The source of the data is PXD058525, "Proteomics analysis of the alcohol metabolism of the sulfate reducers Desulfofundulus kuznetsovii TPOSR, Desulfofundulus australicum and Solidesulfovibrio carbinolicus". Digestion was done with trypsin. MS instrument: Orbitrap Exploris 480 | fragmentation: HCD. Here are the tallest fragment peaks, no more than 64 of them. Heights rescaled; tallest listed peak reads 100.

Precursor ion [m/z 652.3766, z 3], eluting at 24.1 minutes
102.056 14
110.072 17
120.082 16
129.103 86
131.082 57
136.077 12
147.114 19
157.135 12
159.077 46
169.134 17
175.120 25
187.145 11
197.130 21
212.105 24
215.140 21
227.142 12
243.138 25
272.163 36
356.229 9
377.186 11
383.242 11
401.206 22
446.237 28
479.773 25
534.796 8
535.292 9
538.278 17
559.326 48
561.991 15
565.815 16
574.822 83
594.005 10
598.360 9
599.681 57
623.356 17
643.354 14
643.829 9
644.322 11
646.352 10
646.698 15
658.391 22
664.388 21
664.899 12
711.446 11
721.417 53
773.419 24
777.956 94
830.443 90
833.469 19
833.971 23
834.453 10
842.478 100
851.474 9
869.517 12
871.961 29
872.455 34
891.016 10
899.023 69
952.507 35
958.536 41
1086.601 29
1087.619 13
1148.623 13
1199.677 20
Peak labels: y1 +R (175.120); y4 +AAE (446.237); y5 +L (559.326); y6 +V (658.391); y7 +D (773.419); y8 +G (830.443); y9 +K (958.536); y9++ (479.773); y10 +Q (1086.601); y11 +I (1199.677); y12++ +K (664.388); y13++ +N (721.417); y14++ +L (777.956); y15++ +E (842.478); y15+++ (561.991); y16++ +L (899.023); y16+++ (599.681); b2 +SA (159.077); b3 +L (272.163); b4 +E (401.206); b8 (869.517); y10-H2O++ (534.796); y10-NH3++ (535.292); y15-H2O++ (833.469); y15-NH3++ (833.971); a2 (131.082); prec-NH3+++ (646.698); int(LE-CO) (215.140); int(LE) (243.138); int(LNK) (356.229); immonium E (102.056)
Proposed sequence: SALELNKIQKGDVLAAER (prob. 0.99)
Mods: none
Elemental formula: C84H147N25O28
Mass error: +11.9 ppm
Explained intensity: 63%
Observed mass: 1954.108 Da
Residues the ladder does not order: S1-A2, A15-E17